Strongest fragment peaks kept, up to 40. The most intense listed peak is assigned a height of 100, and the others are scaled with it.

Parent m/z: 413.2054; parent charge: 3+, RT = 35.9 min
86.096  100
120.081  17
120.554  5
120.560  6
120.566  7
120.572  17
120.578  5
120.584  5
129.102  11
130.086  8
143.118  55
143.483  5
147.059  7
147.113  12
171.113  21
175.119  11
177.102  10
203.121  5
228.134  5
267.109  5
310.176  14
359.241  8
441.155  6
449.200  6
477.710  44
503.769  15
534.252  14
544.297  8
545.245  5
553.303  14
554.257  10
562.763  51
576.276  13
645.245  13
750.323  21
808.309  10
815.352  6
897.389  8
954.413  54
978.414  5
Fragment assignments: 147.113 is y1, 310.176 is y2, 576.276 is y4, 750.323 is y5, 897.389 is y6, 449.200 is y6++, 954.413 is y7, 477.710 is y7++, 534.252 is y8++, 562.763 is y9++, 171.113 is b2, 129.102 is y1-H2O, 130.086 is y1-NH3, 143.118 is a2, 228.134 is internal-GIG, 267.109 is internal-HE, 441.155 is internal-C[+71.0371]HE, 86.096 is imm. L/I, 120.081 is imm. F
Best match: IGIGFC[+71.0371]HEYK, 90%
Formula: C57H84N14O15S
Monoisotopic mass: 1236.5961 Da
Precursor error: -1.4 ppm
Explained intensity: 73%
Protein match: Chromosome condensation protein dpy-27 (dpy-27, P48996)
Neutral mass: 1236.594 Da

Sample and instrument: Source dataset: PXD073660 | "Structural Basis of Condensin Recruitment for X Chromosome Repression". Origin (species): Caenorhabditis elegans. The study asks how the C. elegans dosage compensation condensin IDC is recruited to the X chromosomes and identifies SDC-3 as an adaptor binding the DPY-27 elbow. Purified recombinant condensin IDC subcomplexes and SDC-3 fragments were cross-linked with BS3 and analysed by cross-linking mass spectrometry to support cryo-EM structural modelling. The sample: treatment: BS3 cross-linking; dose: 0.5 mM BS3; extract: in-gel trypsin digest of cross-linked bands. The protein sample was treated with trypsin for digestion. Spectrometer: Orbitrap Ascend.